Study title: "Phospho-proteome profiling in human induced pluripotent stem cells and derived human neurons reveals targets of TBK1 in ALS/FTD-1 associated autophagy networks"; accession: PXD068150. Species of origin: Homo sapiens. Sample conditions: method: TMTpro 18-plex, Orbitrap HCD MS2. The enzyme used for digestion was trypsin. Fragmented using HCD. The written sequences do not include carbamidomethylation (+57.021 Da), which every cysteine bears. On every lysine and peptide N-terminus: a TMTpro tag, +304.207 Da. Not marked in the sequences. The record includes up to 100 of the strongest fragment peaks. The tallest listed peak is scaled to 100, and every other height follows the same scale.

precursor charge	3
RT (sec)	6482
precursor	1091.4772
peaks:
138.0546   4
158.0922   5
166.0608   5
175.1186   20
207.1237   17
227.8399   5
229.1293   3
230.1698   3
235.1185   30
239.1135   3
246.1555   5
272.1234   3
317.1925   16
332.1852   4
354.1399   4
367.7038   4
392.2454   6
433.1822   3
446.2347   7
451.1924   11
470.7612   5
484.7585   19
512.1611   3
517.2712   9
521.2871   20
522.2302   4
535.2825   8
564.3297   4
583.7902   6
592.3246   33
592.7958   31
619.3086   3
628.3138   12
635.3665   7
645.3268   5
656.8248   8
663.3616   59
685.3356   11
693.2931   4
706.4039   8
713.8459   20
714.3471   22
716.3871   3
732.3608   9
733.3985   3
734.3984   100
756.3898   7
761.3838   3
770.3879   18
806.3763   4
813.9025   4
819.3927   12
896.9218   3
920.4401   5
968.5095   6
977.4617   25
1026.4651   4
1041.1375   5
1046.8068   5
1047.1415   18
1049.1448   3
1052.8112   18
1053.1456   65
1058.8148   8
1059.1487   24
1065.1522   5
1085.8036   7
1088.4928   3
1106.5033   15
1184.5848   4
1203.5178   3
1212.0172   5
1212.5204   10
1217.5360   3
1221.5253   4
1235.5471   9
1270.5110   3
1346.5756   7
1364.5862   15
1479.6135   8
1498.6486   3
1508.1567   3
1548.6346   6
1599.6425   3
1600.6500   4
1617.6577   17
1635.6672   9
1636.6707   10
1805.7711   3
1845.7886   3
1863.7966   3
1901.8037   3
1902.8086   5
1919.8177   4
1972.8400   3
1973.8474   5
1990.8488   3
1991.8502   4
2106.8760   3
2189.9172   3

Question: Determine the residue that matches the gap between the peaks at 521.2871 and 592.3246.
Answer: Difference 71.0375, in line with alanine (A) (residue mass 71.0371).

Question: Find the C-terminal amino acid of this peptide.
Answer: Arginine, written R.

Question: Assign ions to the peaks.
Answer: 175.1186 = y1 +R; 246.1555 = y2 +A; 317.1925 = y3 +A; 446.2347 = y4 +E; 517.2712 = y5 +A; 645.3268 = y6 +Q; 732.3608 = y7 +S; 819.3927 = y8 +S; 920.4401 = y9 +T; 977.4617 = y10 +G; 1106.5033 = y11 +E; 1235.5471 = y12 +E; 1364.5862 = y13 +E; 1479.6135 = y14 +D; 392.2454 = b1 +S; 521.2871 = b2 +E; 592.3246 = b3 +A; 663.3616 = b4 +A; 734.3984 = b5 +A; 968.5095 = b7 +PH; 484.7585 = b7++; 535.2825 = b8++ +T; 1184.5848 = b9 +D; 592.7958 = b9++; 628.3138 = b10++ +A; 656.8248 = b11++ +G; 685.3356 = b12++ +G; 713.8459 = b13++ +G; 770.3879 = b14++ +L; 813.9025 = b15++ +S; 158.0922 = y1-NH3; 229.1293 = y2-NH3; 714.3471 = y7-H2O; 1088.4928 = y11-H2O; 1217.5360 = y12-H2O; 1346.5756 = y13-H2O; 1548.6346 = y15-H3PO4; 1635.6672 = y16-H3PO4; 1805.7711 = y18-H3PO4; 1919.8177 = y20-H3PO4; 1990.8488 = y21-H3PO4; 716.3871 = b5-H2O; 583.7902 = b9-H2O++; 619.3086 = b10-H2O++; 761.3838 = b14-H2O++; 564.3297 = a3; 635.3665 = a4; 706.4039 = a5; 1058.8148 = p-H3PO4+++; 1085.8036 = p-NH3+++; 207.1237 = int. PH-CO; 235.1185 = int. PH; 239.1135 = int. HT; 272.1234 = int. EAA; 354.1399 = int. HTD; 451.1924 = int. PHTD; 522.2302 = int. PHTDA; 1059.1487 = p-H3PO4+++ 13C; 1636.6707 = y16-H3PO4 13C; 1991.8502 = y21-H3PO4 13C

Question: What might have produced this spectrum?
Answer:
1) SEAAAPHTDAGGGLSS[Phospho]DEEEGTSSQAEAAR 0.95

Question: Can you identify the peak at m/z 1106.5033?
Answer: m/z 1106.5033 corresponds to y11, i.e. the last 11 residues (EGTSSQAEAAR), charge 1+.

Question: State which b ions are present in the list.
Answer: b1, b2, b3, b4, b5, b7, b8, b9, b10, b11, b12, b13, b14 and b15.

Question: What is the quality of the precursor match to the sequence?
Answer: The calculated m/z is 1091.4764, so the error is +0.7 ppm.

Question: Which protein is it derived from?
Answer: DNA repair protein complementing XP-C cells (XPC, Q01831), residues 869 to 898.